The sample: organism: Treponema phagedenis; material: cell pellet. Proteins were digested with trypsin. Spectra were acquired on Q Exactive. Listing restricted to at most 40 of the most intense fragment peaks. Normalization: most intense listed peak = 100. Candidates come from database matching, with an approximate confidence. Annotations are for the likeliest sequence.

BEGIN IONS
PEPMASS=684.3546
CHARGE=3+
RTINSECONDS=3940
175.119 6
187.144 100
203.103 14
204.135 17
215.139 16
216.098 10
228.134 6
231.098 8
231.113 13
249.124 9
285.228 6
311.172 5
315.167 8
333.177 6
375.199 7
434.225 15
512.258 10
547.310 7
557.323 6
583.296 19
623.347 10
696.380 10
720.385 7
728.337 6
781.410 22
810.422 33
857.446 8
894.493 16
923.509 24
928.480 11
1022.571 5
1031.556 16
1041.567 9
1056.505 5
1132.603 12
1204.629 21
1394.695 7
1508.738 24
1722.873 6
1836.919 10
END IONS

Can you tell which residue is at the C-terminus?
Lysine (K)

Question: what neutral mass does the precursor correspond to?
Result 2050.042 Da; calc: (m/z − 1.00728) × 3.

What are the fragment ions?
[(187.14, "a2"), (1508.74, "y13"), (781.41, "y7"), (204.14, "y2"), (215.14, "b2"), (894.49, "y8"), (1031.56, "y9"), (434.23, "y4"), (231.11, "internal FT-H2O"), (1132.60, "y10"), (216.10, "internal NT"), (1836.92, "y16"), (249.12, "internal FT"), (315.17, "y3-H2O"), (547.31, "y5"), (1394.70, "y12"), (228.13, "internal LN"), (333.18, "y3"), (1722.87, "y15"), (311.17, "b3-H2O")]

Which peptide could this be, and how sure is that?
  TLNTLNDFTHLSFITEGK, probability 99%
Further peaks fit a co-eluting peptide: TEFDENIYLAHYWPVR [z=3] - y1 175.12, b2 231.10, y4 557.32, y5 720.39, y6 857.45, y7 928.48, y8 1041.57, y9 1204.63